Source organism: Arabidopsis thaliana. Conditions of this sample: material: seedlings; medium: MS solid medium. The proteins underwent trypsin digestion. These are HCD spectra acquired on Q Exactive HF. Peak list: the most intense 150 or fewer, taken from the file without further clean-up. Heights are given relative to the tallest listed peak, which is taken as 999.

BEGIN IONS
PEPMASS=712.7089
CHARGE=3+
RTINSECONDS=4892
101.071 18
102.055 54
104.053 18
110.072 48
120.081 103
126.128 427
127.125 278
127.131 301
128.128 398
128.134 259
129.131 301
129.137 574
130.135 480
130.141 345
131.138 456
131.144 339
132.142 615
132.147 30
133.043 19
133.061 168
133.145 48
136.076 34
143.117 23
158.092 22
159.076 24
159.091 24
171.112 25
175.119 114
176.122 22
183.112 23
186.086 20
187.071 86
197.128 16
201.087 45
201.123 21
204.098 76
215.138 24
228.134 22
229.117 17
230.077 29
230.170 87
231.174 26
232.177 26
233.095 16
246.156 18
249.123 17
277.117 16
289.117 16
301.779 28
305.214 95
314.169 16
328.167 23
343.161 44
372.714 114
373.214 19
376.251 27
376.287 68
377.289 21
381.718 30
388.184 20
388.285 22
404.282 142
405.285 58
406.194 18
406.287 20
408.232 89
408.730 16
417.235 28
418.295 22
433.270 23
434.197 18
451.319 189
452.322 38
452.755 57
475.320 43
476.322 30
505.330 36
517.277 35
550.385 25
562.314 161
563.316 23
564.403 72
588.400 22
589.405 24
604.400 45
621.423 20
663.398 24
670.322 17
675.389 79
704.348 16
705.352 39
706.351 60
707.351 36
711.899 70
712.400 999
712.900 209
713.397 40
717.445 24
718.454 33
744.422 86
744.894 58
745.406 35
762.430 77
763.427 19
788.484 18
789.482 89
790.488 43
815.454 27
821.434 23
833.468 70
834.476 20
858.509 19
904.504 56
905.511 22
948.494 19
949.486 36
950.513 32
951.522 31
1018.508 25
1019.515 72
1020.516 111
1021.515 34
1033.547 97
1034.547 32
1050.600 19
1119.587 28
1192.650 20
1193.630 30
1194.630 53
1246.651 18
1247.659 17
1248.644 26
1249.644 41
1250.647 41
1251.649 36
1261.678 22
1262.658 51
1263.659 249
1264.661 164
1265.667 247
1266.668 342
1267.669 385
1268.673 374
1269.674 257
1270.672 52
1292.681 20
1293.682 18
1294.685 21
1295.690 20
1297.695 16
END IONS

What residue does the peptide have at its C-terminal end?
N, that is, asparagine.

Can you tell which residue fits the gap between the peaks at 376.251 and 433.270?
The gap comes to 57.019. The residue that fits is glycine (G), residue mass 57.021.

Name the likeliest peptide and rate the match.
1) [+304.2071]-AGELSAAEIDNLMTIVAN, probability 99%

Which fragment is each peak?
* 102.055 = Imm-E
* 104.053 = Imm-M
* 126.128 = reporter ion
* 127.125 = reporter ion
* 127.131 = reporter ion
* 128.128 = reporter ion
* 128.134 = reporter ion
* 129.131 = reporter ion
* 129.137 = reporter ion
* 130.135 = reporter ion
* 130.141 = reporter ion
* 131.138 = reporter ion
* 131.144 = reporter ion
* 132.142 = reporter ion
* 132.147 = reporter ion
* 133.145 = reporter ion
* 186.086 = y2-H2O
* 187.071 = y2-NH3
* 204.098 = y2
* 305.214 = tag ion
* 376.251 = b1
* 433.270 = b2
* 562.314 = b3
* 563.316 = b3+i
* 744.422 = b5-H2O
* 762.430 = b5
* 763.427 = b5+i
* 815.454 = b6-H2O
* 833.468 = b6
* 834.476 = b6+i
* 904.504 = b7
* 905.511 = b7+i
* 1033.547 = b8
* 1034.547 = b8+i

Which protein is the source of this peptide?
Small ribosomal subunit protein uS13z/uS13y/uS13x (RPS18A, P34788), residues 56 to 73 (other genes whose proteins hold it: 2).

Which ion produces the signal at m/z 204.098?
m/z 204.098, ion y2, the last 2 residues (AN), charge 1+.

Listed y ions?
y2.